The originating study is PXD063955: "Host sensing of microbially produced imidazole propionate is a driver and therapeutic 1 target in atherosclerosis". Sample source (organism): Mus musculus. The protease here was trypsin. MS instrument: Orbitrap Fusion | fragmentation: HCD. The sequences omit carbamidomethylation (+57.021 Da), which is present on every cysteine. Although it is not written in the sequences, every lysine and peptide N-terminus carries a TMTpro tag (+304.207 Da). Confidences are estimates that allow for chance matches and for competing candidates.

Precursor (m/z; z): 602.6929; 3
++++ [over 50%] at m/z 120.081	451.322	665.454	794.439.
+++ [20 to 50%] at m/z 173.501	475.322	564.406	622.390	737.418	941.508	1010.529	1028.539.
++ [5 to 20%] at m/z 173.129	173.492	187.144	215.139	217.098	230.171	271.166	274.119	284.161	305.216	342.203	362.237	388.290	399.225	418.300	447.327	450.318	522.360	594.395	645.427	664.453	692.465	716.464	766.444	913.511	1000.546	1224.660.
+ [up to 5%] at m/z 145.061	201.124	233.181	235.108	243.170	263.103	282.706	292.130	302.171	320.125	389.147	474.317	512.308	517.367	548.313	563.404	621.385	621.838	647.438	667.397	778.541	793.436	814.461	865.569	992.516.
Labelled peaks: 120.08 [imm(F)], 173.13 [int SI-28], 187.14 [int IT-28], 201.12 [int SI], 215.14 [int IT], 217.10 [int FS-18], 235.11 [int FS], 263.10 [int FN(deam)], 274.12 [int GFS-18], 282.71 [y(2)^2], 284.16 [int SIT-18], 292.13 [int GFS], 302.17 [int SIT], 305.22 [intact tag], 320.13 [int FN(deam)G], 362.24 [b(1)], 447.33 [a(2)], 451.32 [y(1)], 475.32 [b(2)], 564.41 [y(2)], 594.40 [a(3)], 622.39 [b(3)], 647.44 [y(3)-18], 665.45 [y(3)], 737.42 [b(4)], 766.44 [a(5)], 778.54 [y(4)], 794.44 [b(5)], 865.57 [y(5)], 913.51 [a(6)], 941.51 [b(6)], 1000.55 [a(7)], 1010.53 [b(7)-18], 1028.54 [b(7)], 1224.66 [b(9)-18]
Peptide: GIFN(deam)GFSITLK [0.99]
Chemical formula: C73[13C]14H138N14[15N]4O22
Calculated mass: 1805.0584 Da
Mass error: -0.9 ppm
Matched intensity: 76%
Cleavages seen: 10 of 10
Source protein: Solute carrier family 25 member 3 (Slc25a3, Q8VEM8)
Residues: 97-107
Observed mass: 1805.057 Da